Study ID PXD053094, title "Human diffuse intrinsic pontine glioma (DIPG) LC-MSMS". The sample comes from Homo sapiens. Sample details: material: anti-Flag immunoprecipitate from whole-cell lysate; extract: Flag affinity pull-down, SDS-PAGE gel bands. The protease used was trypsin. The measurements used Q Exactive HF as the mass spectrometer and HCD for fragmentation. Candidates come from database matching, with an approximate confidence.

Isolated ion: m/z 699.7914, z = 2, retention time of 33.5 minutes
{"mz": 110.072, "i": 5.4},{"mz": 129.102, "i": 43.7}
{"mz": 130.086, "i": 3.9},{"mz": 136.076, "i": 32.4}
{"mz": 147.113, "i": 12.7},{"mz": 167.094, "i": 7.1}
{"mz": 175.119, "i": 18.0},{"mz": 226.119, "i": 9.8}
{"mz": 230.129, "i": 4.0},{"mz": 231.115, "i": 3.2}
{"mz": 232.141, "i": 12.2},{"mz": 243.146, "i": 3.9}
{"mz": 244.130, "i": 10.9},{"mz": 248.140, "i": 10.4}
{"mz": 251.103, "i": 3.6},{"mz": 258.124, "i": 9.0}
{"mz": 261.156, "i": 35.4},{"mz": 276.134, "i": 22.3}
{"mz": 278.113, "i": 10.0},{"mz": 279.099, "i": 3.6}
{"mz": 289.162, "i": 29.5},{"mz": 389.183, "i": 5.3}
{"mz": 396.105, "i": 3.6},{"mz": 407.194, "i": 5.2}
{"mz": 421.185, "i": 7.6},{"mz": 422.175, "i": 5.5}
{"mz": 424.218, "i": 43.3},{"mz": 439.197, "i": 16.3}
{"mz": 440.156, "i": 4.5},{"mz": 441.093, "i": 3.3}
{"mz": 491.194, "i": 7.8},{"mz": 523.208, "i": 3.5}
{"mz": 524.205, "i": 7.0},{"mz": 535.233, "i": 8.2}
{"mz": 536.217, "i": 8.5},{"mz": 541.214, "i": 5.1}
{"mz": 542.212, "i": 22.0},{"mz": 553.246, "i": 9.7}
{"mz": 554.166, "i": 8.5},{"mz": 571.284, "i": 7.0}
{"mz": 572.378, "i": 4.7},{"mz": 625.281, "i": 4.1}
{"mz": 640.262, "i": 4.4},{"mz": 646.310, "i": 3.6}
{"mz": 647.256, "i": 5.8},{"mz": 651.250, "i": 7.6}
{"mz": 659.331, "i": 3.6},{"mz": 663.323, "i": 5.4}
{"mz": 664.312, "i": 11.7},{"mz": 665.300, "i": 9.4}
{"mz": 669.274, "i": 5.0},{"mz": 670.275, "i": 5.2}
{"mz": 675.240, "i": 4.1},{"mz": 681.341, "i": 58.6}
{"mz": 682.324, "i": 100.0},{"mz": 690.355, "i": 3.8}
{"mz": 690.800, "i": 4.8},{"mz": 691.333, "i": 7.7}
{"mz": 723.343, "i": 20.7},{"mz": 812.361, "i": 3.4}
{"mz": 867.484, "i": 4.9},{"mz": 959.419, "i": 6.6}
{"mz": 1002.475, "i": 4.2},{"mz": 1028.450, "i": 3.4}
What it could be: {"ATSGTEHQFC(triox)GGR": "40%"}
Fragment matches:
110.072: H immonium
175.119: y1
232.141: y2
289.162: y3
440.156: y4
491.194: y8 2+
812.361: b8
959.419: b9